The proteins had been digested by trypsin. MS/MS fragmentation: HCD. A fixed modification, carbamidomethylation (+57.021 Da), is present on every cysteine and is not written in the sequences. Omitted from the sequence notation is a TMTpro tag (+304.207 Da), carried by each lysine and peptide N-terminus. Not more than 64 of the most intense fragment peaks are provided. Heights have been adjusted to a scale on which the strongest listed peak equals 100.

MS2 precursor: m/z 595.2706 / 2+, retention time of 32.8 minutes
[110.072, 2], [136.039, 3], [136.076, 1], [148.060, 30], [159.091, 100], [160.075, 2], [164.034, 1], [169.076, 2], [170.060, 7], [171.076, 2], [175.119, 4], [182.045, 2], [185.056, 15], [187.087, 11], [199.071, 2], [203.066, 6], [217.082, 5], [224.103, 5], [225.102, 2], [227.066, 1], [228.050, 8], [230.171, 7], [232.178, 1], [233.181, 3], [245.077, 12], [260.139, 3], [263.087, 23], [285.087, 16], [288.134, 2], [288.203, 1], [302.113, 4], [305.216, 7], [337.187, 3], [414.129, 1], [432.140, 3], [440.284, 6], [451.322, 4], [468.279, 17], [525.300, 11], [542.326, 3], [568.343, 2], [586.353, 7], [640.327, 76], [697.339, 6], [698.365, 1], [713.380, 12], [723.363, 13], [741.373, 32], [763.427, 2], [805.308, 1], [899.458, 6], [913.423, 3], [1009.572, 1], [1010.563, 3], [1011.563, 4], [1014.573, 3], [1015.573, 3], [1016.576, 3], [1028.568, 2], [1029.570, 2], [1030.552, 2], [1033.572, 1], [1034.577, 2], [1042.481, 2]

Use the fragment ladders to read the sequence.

For precursor m/z 595.2706 and charge 2+: neutral mass 1188.527 Da.

From a start of one proton (1.007), the b ions read from the N-terminal end:
b1 468.279: +467.272 = Y with the terminal +304.21
b2 525.300: +57.021 = G
b3 640.327: +115.027 = D
b4 741.373: +101.046 = T
b6 1042.481: +301.108 = a gap that could be D + W
Last b ion to MH+ minus water: 129.04 = E

From these steps alone: YGDT[301.108]E.

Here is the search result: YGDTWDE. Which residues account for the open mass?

301.108: WD, 301.106 by calculation
Its calculated mass is 1188.526 Da, and the precursor gives 1188.527.

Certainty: 99%
What each peak is:
  136.076 Y immonium
  148.060 y1
  159.091 W immonium
  199.071 int. DT-H2O
  217.082 int. DT
  245.077 y2-H2O
  260.139 int. TW-CO
  263.087 y2
  288.134 int. TW
  302.113 int. WD
  305.216 whole tag
  440.284 a1
  468.279 b1
  525.300 b2
  640.327 b3
  713.380 a4
  723.363 b4-H2O
  741.373 b4
  1042.481 b6